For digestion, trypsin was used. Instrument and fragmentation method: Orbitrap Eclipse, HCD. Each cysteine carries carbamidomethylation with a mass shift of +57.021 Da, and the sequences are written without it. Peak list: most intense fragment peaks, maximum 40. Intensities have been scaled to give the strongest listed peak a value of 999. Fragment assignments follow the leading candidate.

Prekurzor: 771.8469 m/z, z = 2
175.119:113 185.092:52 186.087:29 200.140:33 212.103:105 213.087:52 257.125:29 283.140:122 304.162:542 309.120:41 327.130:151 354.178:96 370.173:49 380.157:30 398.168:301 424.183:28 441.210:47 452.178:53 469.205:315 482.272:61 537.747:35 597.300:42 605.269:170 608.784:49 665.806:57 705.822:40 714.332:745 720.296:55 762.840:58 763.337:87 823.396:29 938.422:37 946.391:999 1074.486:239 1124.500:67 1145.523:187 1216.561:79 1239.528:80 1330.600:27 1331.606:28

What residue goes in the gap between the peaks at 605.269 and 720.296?
That is a gap of 115.027, so it matches aspartate (D) (residue mass 115.027).

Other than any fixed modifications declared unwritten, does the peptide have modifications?
Negative.

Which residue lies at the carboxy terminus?
Arginine, i.e. R.

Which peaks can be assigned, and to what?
[(175.119, "y1+"), (304.162, "y2+"), (605.269, "y4+"), (720.296, "y5+"), (946.391, "y7+"), (1074.486, "y8+"), (537.747, "y8++"), (1145.523, "y9+"), (1216.561, "y10+"), (608.784, "y10++"), (1330.600, "y11+"), (665.806, "y11++"), (714.332, "y12++"), (213.087, "b2+"), (327.130, "b3+"), (398.168, "b4+"), (469.205, "b5+"), (597.300, "b6+"), (823.396, "b8+"), (938.422, "b9+"), (1124.500, "b10+"), (1239.528, "b11+"), (705.822, "y12-NH3++"), (309.120, "b3-H2O+"), (380.157, "b4-H2O+"), (452.178, "b5-NH3+"), (185.092, "a2+"), (370.173, "a4+"), (441.210, "a5+"), (762.840, "precursor-H2O++"), (763.337, "precursor-NH3++"), (186.087, "int. NA"), (200.140, "int. AK"), (212.103, "int. PN"), (257.125, "int. NAA"), (283.140, "int. PNA"), (354.178, "int. PNAA"), (482.272, "int. PNAAK"), (1331.606, "y11+ M+1")]

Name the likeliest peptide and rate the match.
DPNAAKPEDWDER
Assignment confidence: almost certain, 99%